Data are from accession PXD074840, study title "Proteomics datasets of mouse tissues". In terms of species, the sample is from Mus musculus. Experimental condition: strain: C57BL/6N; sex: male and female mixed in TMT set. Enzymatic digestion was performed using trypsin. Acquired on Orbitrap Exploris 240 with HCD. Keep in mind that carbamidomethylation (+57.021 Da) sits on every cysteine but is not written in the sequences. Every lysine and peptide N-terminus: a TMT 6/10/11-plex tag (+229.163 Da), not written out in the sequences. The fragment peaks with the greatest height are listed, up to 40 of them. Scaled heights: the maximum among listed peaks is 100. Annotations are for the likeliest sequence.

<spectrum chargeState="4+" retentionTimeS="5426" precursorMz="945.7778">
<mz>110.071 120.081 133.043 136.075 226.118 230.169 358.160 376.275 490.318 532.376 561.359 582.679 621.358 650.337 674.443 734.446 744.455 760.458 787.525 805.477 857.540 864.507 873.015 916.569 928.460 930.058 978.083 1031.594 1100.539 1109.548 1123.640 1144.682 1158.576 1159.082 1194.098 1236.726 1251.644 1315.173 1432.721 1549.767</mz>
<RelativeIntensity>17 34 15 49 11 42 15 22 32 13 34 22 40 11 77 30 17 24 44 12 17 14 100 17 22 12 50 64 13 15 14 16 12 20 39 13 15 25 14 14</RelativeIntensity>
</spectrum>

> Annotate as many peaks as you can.
376.275 = y1, 532.376 = y2, 744.455 = y4, 857.540 = y5, 1123.640 = y7, 1236.726 = y8, 760.458 = y11^2+, 873.015 = y13^2+, 978.083 = y15^2+, 561.359 = b3, 674.443 = b4, 787.525 = b5, 916.569 = b6, 1031.594 = b7, 1144.682 = b8, 864.507 = y13-NH3^2+, 226.118 = int PQ, 358.160 = int IED, 110.071 = Imm-H, 120.081 = Imm-F, 133.043 = Imm-C(cam), 230.169 = whole tag

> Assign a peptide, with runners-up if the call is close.
- AFLLIEDLTGSCFEPLPQGLLLHELPDRK, probability 0.99

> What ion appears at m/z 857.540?
The signal at m/z 857.540 is annotated y5: the last 5 residues (LPDRK), charge 1+.

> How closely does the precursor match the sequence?
The computed m/z is 945.7757; the error is therefore +2.2 ppm.

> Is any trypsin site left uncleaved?
The missed-cleavage count is 1, with no cut after R28.

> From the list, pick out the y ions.
y1, y2, y4, y5, y7, y8, y11, y13 and y15.